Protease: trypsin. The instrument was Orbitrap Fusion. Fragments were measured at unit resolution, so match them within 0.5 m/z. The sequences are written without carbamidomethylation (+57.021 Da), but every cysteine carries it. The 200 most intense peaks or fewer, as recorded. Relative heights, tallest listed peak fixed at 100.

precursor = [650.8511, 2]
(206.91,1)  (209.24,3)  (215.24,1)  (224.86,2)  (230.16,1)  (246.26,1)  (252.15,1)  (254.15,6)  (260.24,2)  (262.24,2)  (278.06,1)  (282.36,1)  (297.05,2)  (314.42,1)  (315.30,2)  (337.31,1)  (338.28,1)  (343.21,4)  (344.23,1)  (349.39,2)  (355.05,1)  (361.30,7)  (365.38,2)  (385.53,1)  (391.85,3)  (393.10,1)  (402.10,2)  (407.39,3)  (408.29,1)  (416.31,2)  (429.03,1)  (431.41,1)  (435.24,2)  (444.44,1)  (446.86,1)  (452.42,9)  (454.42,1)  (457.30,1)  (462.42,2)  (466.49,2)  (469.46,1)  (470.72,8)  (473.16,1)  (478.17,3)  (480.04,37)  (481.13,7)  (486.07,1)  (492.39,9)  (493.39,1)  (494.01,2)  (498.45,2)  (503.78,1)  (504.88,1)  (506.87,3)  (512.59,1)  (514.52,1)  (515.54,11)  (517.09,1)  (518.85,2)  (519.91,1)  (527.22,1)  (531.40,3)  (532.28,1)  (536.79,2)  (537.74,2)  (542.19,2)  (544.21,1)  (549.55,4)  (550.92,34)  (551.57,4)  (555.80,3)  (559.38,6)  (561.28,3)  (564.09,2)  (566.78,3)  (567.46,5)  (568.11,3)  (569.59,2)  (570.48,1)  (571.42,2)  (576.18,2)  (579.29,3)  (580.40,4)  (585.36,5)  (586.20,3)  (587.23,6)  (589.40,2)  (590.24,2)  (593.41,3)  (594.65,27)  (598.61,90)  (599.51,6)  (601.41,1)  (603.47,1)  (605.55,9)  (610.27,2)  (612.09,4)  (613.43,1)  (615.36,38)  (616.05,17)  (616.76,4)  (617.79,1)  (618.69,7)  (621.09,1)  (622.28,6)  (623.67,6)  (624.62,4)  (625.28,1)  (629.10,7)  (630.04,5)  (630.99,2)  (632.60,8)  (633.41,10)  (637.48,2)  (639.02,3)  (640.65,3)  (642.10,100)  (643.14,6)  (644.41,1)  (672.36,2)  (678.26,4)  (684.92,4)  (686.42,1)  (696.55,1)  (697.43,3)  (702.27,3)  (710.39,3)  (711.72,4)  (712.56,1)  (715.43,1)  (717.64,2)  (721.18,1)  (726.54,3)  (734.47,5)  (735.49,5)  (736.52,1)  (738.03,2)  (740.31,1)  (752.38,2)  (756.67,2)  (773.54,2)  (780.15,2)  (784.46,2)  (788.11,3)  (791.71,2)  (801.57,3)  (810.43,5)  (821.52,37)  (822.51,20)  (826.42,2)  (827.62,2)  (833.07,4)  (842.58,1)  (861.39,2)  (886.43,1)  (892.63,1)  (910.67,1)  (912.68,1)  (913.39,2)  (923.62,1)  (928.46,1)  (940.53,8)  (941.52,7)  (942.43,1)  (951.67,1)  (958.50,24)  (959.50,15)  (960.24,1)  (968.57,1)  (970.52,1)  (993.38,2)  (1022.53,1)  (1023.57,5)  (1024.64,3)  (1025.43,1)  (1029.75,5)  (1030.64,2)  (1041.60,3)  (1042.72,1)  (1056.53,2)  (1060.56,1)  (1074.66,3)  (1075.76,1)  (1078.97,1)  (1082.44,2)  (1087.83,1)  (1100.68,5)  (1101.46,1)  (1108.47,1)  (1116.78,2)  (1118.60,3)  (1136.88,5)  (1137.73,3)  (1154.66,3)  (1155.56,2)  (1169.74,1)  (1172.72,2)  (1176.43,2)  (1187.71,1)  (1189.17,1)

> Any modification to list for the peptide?
None.

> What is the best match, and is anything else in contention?
LSAAHSEIMTLK
Estimated confidence: very high

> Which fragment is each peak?
254.15 b_3-H2O, 260.24 y_2, 315.30 a_4, 343.21 b_4, 361.30 y_3, 452.42 a_5, 470.72 b_9^2+ or y_8-H2O^2+, 480.04 y_8^2+, 492.39 y_4, 493.39 y_4 iso1, 515.54 y_9^2+, 550.92 y_10^2+, 567.46 b_6, 594.65 y_11^2+, 605.55 y_5, 642.10 p-H2O^2+, 734.47 y_6, 821.52 y_7, 822.51 y_7 iso1, 940.53 b_9, 958.50 y_8, 959.50 y_8 iso1, 1023.57 b_10-H2O, 1024.64 b_10-H2O iso1, 1041.60 b_10, 1042.72 b_10 iso1, 1100.68 y_10, 1154.66 b_11, 1155.56 b_11 iso1

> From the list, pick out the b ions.
b4, b6, b9, b10 and b11.